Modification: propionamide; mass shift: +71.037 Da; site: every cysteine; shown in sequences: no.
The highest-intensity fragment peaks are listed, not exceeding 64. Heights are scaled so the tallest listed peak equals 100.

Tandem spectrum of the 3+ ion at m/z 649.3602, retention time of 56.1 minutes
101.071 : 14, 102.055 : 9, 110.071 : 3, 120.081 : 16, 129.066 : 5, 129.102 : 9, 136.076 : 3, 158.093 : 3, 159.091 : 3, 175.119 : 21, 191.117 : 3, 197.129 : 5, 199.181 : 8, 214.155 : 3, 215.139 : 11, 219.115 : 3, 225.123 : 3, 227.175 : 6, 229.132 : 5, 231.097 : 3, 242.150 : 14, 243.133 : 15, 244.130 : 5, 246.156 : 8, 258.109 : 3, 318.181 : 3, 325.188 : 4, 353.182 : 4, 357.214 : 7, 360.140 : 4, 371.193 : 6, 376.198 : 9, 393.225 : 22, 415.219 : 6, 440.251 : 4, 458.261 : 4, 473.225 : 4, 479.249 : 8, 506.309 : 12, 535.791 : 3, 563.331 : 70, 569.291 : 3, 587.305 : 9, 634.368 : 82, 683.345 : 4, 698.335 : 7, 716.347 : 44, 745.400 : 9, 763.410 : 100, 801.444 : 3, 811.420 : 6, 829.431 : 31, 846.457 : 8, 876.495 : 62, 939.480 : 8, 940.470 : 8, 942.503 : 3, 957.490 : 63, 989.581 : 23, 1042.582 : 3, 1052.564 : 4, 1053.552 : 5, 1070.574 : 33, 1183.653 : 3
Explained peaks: imm Q 101.071, imm E 102.055, imm F 120.081, internal AG 129.066, y1-NH3 158.093, y1 175.119, internal FA-CO 191.117, internal LT-H2O 197.129, internal IL-CO 199.181, internal LQ-CO 214.155, internal LT 215.139, internal FA 219.115, internal EL-H2O 225.123, internal IL 227.175, y2-NH3 229.132, internal TE 231.097, internal LQ 242.150, internal EL 243.133, b2 244.130, y2 246.156, internal EAG 258.109, internal GLF 318.181, internal ELQ-H2O 353.182, b3 357.214, internal TEE 360.140, internal ELQ 371.193, y3-NH3 376.198, y3 393.225, b7++ 415.219, b4-H2O 440.251, b4 458.261, internal LTEE 473.225, b8++ 479.249, y4 506.309, b9++ 535.791, y5 563.331, b5-H2O 569.291, b5 587.305, y6 634.368, b6-H2O 698.335, b6 716.347, y7-H2O 745.400, y7 763.410, b7-H2O 811.420, b7 829.431, y8 876.495, b8-H2O 939.480, b8-NH3 940.470, b8 957.490, y9 989.581, a9 1042.582, b9-H2O 1052.564, b9-NH3 1053.552, b9 1070.574, b10 1183.653
Shortlist: {"KDLTEELQILEAGLFAR": "99%"}
Molecular formula: C87H144N22O28
Calculated mass: 1945.0520 Da
Intensity explained: 96%
Observed mass: 1945.059 Da
Residues whose order the peaks leave open: K1-D2

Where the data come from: Proteins were proteolysed with trypsin. Recorded on Q Exactive.